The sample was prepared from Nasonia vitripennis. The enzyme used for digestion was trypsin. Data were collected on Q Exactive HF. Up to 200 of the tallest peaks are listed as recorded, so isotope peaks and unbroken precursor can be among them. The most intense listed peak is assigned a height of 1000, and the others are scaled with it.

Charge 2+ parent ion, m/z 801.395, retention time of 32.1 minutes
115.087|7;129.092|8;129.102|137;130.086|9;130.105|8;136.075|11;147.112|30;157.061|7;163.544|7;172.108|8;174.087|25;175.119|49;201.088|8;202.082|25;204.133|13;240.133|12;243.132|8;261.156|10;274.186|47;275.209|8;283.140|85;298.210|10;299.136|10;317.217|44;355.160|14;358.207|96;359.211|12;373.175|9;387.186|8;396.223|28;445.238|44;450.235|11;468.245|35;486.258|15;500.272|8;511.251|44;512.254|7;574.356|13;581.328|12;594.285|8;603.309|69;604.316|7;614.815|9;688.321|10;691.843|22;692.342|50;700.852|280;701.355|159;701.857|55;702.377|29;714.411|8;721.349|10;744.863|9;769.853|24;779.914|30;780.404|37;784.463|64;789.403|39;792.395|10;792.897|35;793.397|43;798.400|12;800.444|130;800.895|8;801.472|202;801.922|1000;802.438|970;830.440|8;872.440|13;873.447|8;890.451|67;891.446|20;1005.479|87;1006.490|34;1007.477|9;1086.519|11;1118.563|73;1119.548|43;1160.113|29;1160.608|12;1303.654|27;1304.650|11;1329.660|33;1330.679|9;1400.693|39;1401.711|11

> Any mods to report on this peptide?
Nope.

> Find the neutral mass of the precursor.
The neutral mass is 1600.775 Da, from (m/z − 1.00728) × 2.

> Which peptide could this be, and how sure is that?
- NSPGQLDTSVGTSPGGK: 0.99

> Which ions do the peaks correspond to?
m/z 129.102: y1-H2O
m/z 130.086: y1-NH3
m/z 130.105: y1-H2O+i
m/z 147.112: y1
m/z 174.087: a2
m/z 202.082: b2
m/z 204.133: y2
m/z 261.156: y3
m/z 283.140: internal PGQ
m/z 299.136: b3
m/z 358.207: y4
m/z 359.211: y4+i
m/z 396.223: internal PGQL
m/z 445.238: y5
m/z 511.251: internal PGQLD
m/z 512.254: internal PGQLD+i
m/z 603.309: y7
m/z 604.316: y7+i
m/z 614.815: y13-H2O^2
m/z 691.843: y15-H2O^2
m/z 692.342: y15-NH3^2
m/z 700.852: y15^2
m/z 701.355: y15^2+i
m/z 701.857: y15^2+2i
m/z 702.377: y8
m/z 789.403: y9
m/z 792.395: parent-H2O^2
m/z 872.440: y10-H2O
m/z 873.447: y10-H2O+i
m/z 890.451: y10
m/z 891.446: y10+i
m/z 1005.479: y11
m/z 1006.490: y11+i
m/z 1118.563: y12
m/z 1303.654: y14
m/z 1304.650: y14+i
m/z 1400.693: y15

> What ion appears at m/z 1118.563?
Assignment for m/z 1118.563: y12, i.e. the last 12 residues (LDTSVGTSPGGK), charge 1+.

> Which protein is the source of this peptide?
MAP/microtubule affinity-regulating kinase 3 (A0A7M7Q911), residues 700 to 716 (shared; other genes: 7).

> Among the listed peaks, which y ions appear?
y1, y2, y3, y4, y5, y7, y8, y9, y10, y11, y12, y14 and y15.